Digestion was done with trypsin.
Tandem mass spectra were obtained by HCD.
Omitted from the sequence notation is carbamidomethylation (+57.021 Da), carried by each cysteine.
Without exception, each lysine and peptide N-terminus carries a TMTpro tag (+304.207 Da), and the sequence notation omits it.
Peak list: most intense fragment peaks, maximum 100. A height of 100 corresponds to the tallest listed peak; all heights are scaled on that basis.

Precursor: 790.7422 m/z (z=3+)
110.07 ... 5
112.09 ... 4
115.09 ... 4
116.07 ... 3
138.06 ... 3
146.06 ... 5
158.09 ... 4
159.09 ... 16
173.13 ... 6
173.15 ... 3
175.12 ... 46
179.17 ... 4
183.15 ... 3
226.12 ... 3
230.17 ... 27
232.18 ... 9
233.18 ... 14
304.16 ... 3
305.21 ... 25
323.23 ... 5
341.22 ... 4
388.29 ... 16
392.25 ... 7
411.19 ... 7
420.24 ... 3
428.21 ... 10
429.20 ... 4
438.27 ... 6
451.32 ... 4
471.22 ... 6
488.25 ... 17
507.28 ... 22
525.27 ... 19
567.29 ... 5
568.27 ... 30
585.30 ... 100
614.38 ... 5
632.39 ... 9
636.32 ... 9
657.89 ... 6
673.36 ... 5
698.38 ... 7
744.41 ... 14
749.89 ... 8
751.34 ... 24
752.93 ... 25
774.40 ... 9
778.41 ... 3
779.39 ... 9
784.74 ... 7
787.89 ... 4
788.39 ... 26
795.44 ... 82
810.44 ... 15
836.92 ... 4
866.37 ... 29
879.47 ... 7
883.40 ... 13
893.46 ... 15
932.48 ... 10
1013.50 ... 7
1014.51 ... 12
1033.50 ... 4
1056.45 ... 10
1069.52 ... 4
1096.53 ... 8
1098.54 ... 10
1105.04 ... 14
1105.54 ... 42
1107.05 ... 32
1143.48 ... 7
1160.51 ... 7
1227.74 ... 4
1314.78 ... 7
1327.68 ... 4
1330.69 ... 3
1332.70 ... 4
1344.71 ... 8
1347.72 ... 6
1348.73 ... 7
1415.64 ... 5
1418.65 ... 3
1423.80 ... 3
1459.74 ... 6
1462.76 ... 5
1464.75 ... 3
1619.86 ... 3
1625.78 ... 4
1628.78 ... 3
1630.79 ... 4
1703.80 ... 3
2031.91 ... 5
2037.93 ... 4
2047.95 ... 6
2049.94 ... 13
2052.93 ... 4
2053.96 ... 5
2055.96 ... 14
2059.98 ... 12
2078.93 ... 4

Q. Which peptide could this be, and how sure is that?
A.
- SDEDDW(kyn)SKPLPPSER, 90%

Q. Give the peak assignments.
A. Imm-R-NH3 112.09; y1-NH3 158.09; Imm-W 159.09; y1 175.12; y2 304.16; intact tag 305.21; b1 392.25; internal PPSE 411.19; y4-NH3 471.22; y4 488.25; b2 507.28; y5-H2O 567.29; y5-NH3 568.27; y5 585.30; y8^2 614.38; b3 636.32; y9^2 657.89; y6 698.38; y10-NH3^2 744.41; b4 751.34; y10^2 752.93; y7-NH3 778.41; b8-H2O^2 779.39; p-H2O^3 784.74; b8^2 788.39; y7 795.44; y11^2 810.44; b9^2 836.92; b5 866.37; b10^2 893.46; y13^2 932.48; b6 1056.45; b7 1143.48; y8 1227.74; y9 1314.78; y11 1619.86

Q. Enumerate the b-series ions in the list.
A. b1, b2, b3, b4, b5, b6, b7, b8, b9 and b10.

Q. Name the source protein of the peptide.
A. ATP-dependent RNA helicase DDX3X (DDX3X, O00571, Homo sapiens), residues 131 to 145.

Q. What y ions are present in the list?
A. y1, y2, y4, y5, y6, y7, y8, y9, y10, y11 and y13.